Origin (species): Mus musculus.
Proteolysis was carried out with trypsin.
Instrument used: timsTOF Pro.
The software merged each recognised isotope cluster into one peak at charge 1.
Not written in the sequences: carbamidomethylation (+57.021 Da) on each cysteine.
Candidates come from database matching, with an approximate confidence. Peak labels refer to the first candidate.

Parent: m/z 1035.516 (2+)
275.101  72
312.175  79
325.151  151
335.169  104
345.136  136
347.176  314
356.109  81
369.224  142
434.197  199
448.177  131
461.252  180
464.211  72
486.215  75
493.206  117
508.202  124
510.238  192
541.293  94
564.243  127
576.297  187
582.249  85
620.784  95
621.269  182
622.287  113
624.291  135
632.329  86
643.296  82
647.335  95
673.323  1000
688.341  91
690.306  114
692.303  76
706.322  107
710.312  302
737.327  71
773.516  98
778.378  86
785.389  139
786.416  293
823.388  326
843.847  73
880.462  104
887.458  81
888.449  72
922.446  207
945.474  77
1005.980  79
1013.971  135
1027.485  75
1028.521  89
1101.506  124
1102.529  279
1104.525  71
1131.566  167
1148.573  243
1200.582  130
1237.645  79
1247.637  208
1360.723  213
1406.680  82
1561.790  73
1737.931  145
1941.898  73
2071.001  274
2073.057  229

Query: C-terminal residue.
R, that is, arginine.

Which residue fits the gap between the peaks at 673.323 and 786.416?
Subtraction gives 113.093, which matches the residue mass of leucine or isoleucine (L/I) (113.084).

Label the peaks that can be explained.
461.252 = y4, 673.323 = y6 +PD, 786.416 = y7 +L, 887.458 = y8 +T, 1148.573 = y10 +NF, 1247.637 = y11 +V, 1360.723 = y12 +I, 347.176 = b3 +FAQ, 510.238 = b4 +Y, 710.312 = b6 +AE, 823.388 = b7 +I, 493.206 = b4-17, 564.243 = b5-17, 692.303 = b6-18

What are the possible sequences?
FAQYAEIVNFTLPDGTQR
Reliability: 99%

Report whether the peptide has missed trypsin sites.
No site was missed.